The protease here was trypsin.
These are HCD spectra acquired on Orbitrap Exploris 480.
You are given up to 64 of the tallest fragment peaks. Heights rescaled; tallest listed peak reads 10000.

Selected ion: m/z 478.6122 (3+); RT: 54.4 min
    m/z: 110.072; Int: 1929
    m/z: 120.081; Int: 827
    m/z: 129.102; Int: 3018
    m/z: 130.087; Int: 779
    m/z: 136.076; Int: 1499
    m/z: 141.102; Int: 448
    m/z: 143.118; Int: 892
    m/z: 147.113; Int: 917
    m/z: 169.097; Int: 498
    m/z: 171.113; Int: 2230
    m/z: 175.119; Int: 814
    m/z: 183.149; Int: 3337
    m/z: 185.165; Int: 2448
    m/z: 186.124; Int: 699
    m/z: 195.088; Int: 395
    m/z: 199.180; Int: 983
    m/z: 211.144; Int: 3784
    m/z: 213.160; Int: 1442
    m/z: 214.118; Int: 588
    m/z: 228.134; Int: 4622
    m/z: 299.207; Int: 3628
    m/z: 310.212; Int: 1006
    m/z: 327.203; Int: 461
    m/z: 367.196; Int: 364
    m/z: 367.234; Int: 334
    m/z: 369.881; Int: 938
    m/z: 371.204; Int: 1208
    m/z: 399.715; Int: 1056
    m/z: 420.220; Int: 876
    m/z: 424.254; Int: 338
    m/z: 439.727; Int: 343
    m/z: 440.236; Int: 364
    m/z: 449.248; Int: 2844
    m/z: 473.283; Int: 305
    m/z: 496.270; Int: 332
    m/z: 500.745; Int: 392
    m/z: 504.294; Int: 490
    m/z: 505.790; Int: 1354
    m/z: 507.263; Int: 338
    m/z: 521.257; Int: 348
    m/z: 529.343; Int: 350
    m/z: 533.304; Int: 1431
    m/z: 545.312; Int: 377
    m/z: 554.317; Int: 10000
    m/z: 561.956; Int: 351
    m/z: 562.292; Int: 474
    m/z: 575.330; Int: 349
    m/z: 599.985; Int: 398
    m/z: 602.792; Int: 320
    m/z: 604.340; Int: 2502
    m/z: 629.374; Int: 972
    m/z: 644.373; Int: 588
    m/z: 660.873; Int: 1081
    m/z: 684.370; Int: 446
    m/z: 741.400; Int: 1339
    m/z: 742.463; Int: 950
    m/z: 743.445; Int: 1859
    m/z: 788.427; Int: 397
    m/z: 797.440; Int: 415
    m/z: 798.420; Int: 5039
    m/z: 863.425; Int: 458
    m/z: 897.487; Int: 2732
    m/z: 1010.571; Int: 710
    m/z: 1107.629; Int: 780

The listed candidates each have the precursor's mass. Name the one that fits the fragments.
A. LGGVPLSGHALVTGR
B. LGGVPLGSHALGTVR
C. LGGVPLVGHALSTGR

Answer: C, LGGVPLVGHALSTGR.

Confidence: 0.99
Ions assigned: {"immonium H": 110.072, "a2": 143.118, "b2": 171.113, "y1": 175.119, "int(PL-CO)": 183.149, "int(LV-CO)": 185.165, "int(GH)": 195.088, "int(PL)": 211.144, "int(LV)": 213.160, "int(GGV)": 214.118, "b3": 228.134, "a4": 299.207, "int(VPL)": 310.212, "b4": 327.203, "int(GVPL)": 367.234, "y7^2": 371.204, "y8^2": 399.715, "y4": 420.220, "b5": 424.254, "y9^2": 449.248, "int(PLVGH)": 504.294, "y10^2": 505.790, "y5": 533.304, "y11-H2O^2": 545.312, "y11^2": 554.317, "int(PLVGHA)": 575.330, "y6": 604.340, "y14^2": 660.873, "y7": 741.400, "y8": 798.420, "y9": 897.487, "y10": 1010.571, "y11": 1107.629}